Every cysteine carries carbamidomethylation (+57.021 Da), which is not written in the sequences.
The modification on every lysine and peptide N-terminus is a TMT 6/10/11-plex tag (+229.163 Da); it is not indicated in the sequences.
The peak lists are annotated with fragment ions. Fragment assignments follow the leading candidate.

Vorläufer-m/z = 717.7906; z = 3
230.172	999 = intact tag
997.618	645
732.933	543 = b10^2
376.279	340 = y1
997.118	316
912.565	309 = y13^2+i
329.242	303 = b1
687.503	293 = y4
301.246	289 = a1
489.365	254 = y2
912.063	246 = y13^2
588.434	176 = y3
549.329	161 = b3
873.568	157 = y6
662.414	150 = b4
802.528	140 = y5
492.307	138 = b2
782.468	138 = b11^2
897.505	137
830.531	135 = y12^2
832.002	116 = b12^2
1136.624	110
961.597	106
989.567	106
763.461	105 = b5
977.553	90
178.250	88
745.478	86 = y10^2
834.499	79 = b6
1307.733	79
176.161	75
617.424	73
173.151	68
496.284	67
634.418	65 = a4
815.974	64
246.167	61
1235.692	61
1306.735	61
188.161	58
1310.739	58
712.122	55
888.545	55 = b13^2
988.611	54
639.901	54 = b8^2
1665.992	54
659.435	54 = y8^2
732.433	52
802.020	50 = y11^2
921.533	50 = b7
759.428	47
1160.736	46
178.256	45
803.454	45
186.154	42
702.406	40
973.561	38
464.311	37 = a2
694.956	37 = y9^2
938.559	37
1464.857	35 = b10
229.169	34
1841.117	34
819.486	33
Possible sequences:
- VYGLTASKADVVLK - almost certain
Elemental formula: C91[13C]12H174N19[15N]3O26 | Cleavages seen: 13 of 13 | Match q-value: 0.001 | Organism: Desulfitobacterium hafniense | Precursor neutral mass: 2150.350 Da | Stretches of unproven order: none

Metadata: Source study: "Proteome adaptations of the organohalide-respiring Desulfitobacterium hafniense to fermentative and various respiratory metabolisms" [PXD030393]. organism=Desulfitobacterium hafniense DCB-2. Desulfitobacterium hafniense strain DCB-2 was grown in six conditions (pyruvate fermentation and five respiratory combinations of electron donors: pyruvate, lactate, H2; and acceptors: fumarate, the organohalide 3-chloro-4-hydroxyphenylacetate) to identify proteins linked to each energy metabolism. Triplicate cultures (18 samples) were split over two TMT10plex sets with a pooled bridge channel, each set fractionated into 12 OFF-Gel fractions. The sample: strain: DCB-2; material: cells; extract: OFF-Gel peptide fraction; fraction: 11. enzyme=trypsin. How were the spectra acquired? On Orbitrap Fusion Lumos, using HCD.